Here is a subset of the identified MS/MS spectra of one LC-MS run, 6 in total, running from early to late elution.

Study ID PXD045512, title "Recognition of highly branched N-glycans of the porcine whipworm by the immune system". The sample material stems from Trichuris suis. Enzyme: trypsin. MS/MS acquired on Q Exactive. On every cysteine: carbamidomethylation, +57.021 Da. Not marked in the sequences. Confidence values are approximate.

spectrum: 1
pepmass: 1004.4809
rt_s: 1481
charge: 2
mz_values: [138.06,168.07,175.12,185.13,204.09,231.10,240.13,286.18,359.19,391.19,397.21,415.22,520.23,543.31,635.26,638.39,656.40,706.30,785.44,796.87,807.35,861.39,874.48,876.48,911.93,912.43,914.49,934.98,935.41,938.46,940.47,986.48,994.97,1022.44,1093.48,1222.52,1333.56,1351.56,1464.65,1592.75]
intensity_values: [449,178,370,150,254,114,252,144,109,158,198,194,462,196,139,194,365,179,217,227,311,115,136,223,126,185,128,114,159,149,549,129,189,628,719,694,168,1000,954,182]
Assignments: y1 +R at 175.12, y3 +SE at 391.19, y4 +E at 520.23, y5 +D at 635.26, y6 +A at 706.30, y7 +T at 807.35, y8 +Q at 935.41, y9 +S at 1022.44, y10 +A at 1093.48, y11 +E at 1222.52, y12 +E at 1351.56, y13 +L at 1464.65, y14 +K at 1592.75, y14²⁺ at 796.87, y15²⁺ +E at 861.39, y16²⁺ +T at 911.93, b2 +IA at 185.13, b3 +T at 286.18, b4 +E at 415.22, b5 +K at 543.31, b6 +L at 656.40, b7 +E at 785.44, b8 +E at 914.49, y12-H2O at 1333.56, b4-H2O at 397.21, b6-H2O at 638.39, p-H2O²⁺ at 994.97, int(TE) at 231.10, int(TEK) at 359.19, y16²⁺ 13C at 912.43
Rank 1: IATEKLEEASQTADESER with an M+1 precursor, secure
Chemical formula: C81H135N23O36
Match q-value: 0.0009
Order not shown by the fragments: I1-A2, S16-E17

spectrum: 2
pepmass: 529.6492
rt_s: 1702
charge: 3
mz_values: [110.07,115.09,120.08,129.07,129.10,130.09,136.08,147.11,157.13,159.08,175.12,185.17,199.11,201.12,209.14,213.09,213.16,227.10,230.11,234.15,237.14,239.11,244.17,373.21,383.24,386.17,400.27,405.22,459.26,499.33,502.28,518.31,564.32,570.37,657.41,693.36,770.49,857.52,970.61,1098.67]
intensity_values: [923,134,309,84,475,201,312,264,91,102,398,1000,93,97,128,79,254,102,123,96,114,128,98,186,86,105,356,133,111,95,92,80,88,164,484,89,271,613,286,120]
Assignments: y1 +R at 175.12, y3 +PK at 400.27, y4 +V at 499.33, y5 +A at 570.37, y6 +S at 657.41, y7 +L at 770.49, y8 +S at 857.52, y9 +L at 970.61, y11 +GA at 1098.67, b2 +VI at 213.16, y3-NH3 at 383.24, a2 at 185.17, int(GA) at 129.07, int(TG) at 159.08, int(IS) at 201.12, int(TGA) at 230.11
Rank 1: VISSTGALSLSAVPKR with an M+1 precursor, secure
Chemical formula: C69H124N20O22
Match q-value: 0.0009
Order not shown by the fragments: V1-I2, S3-T5, G6-A7, P14-K15

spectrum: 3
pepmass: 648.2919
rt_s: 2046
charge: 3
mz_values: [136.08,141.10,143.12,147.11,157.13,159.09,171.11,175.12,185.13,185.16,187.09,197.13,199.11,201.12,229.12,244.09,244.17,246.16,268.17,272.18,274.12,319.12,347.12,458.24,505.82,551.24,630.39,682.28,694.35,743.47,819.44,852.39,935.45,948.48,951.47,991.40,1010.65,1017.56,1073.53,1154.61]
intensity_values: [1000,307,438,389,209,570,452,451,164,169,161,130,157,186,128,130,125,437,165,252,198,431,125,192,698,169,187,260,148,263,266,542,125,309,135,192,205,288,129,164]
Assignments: y1 +R at 175.12, y4 +NMM at 551.24, y5 +M at 682.28, y7 +GL at 852.39, b9 at 991.40
Rank 1: FDKTDDDPGVGLMNMMR with an M+1 precursor, probable
Chemical formula: C80H128N22O28S3
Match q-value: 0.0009
Order not shown by the fragments: F1-G9, G11-L12, N14-M16

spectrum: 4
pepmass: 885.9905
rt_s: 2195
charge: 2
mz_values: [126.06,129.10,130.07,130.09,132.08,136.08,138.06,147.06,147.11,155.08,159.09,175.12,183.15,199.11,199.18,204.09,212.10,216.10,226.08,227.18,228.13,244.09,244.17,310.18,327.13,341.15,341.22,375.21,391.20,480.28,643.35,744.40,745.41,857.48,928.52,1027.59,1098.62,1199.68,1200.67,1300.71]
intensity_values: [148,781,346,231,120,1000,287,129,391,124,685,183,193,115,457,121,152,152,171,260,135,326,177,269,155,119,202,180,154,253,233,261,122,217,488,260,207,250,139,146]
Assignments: y1 +K at 147.11, y2 +Y at 310.18, y4 +GI at 480.28, y5 +Y at 643.35, y6 +T at 744.40, y7 +L at 857.48, y8 +A at 928.52, y9 +V at 1027.59, y10 +A at 1098.62, y11 +T at 1199.68, y12 +T at 1300.71, b2 +LL at 227.18, b3 +N at 341.22, y1-H2O at 129.10, y1-NH3 at 130.09, a2 at 199.18, int(NE-CO) at 216.10, int(NE-H2O) at 226.08, int(LN) at 228.13, int(NE) at 244.09, imm. Y at 136.08
Rank 1: LLNETTAVALTYGIYK with an M+1 precursor, secure
Chemical formula: C82H132N18O25
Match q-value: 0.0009
Order not shown by the fragments: G13-I14

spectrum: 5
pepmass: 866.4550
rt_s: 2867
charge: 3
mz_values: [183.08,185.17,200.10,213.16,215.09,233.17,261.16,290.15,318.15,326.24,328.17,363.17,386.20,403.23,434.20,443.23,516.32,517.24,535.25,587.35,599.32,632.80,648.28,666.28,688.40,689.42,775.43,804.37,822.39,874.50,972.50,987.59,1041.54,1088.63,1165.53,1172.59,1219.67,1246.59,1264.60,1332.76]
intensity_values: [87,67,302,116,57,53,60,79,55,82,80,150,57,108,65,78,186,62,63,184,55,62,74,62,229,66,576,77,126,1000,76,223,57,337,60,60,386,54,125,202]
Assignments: y2 +DR at 290.15, y3 +I at 403.23, y4 +I at 516.32, y5 +A at 587.35, y6 +T at 688.40, y7 +S at 775.43, y8 +V at 874.50, y9 +I at 987.59, y10 +T at 1088.63, y11 +M at 1219.67, y12 +I at 1332.76, b2 +AQ at 200.10, b3 +Y at 363.17, b4 +A at 434.20, b5 +T at 535.25, b8 +MGV at 822.39, b12 at 1165.53, b13 +V at 1264.60, y3-NH3 at 386.20, b2-NH3 at 183.08, b5-H2O at 517.24, b6-H2O at 648.28, b8-H2O at 804.37, b13-H2O at 1246.59, int(VI-CO) at 185.17, int(VI) at 213.16
Rank 1: AQYATMGVGATNVIMTIVSTAIIDR with an M+1 precursor, secure
Chemical formula: C112H190N30O36S2
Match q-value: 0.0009
Order not shown by the fragments: A1-Q2, M6-V8, G9-N12, D24-R25

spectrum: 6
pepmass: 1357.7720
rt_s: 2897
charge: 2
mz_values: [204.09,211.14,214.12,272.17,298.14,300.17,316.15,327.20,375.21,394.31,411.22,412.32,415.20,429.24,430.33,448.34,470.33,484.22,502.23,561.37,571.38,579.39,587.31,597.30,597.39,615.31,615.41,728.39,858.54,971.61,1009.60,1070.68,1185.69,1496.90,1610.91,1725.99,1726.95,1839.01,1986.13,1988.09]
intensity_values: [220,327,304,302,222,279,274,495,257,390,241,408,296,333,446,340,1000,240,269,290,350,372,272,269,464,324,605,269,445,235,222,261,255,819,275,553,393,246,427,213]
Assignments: y4 at 470.33, y5 +T at 571.38, y8 +SSL at 858.54, y9 +I at 971.61, y10 +V at 1070.68, y11 +D at 1185.69, y14 +PTL at 1496.90, y15 +N at 1610.91, y16 +D at 1725.99, y17 +I at 1839.01, y18 +F at 1986.13, b2 +WL at 300.17, b3 +D at 415.20, b4 +S at 502.23, b5 +L at 615.31, b6 +I at 728.39, b4-H2O at 484.22, b5-H2O at 597.30, a2 at 272.17, a5 at 587.31, int(PL) at 211.14, int(LDS-H2O) at 298.14, int(LDS) at 316.15, int(LDSL) at 429.24
Rank 1: WLDSLIFIDNPTLDVISSLTPLIK with an M+1 precursor, probable
Chemical formula: C128H205N27O37
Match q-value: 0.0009
Order not shown by the fragments: W1-L2, P11-L13, S17-L19, P21-K24